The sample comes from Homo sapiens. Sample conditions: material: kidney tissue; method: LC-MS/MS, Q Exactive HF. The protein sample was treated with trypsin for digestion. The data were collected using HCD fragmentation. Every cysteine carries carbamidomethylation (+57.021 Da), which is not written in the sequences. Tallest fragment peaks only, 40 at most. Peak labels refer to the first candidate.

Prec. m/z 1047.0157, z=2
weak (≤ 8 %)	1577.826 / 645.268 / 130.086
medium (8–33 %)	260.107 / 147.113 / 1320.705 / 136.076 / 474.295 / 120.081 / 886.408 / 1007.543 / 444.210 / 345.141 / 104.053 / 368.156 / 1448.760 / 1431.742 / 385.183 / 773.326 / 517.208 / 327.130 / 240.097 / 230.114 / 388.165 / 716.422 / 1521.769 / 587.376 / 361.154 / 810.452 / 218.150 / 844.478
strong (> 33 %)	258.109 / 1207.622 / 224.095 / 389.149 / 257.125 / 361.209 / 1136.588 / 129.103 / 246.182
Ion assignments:
mz,ion
147.11,y1
246.18,y2
361.21,y3
474.30,y4
587.38,y5
716.42,y6
844.48,y7
1007.54,y8
1136.59,y9
1207.62,y10
1320.71,y11
1448.76,y12
258.11,b2
389.15,b3
517.21,b4
645.27,b5
773.33,b6
886.41,b7
129.10,y1-H2O
130.09,y1-NH3
1431.74,y12-NH3
240.10,b2-H2O
230.11,a2
361.15,a3
257.13,int QQ
260.11,int MQ
385.18,int QQQ
388.17,int MQQ
104.05,imm(M)
136.08,imm(Y)
Rank 1: (+43.01)-DVMQQQLAEYQELLDVK
How sure: firm
Modified residues: carbamylation on the N-terminus
Elemental formula: C90H145N23O32S
Calculated mass: 2092.0147 Da
Error: +1.0 ppm
Intensity explained: 80%
Bond coverage: 15 of 16
Protein match: Lamin-B2 (LMNB2, Q03252)
Position in protein: 365-381
Species: Homo sapiens
Measured neutral mass: 2092.017 Da
Residues whose order the peaks leave open: D1-V2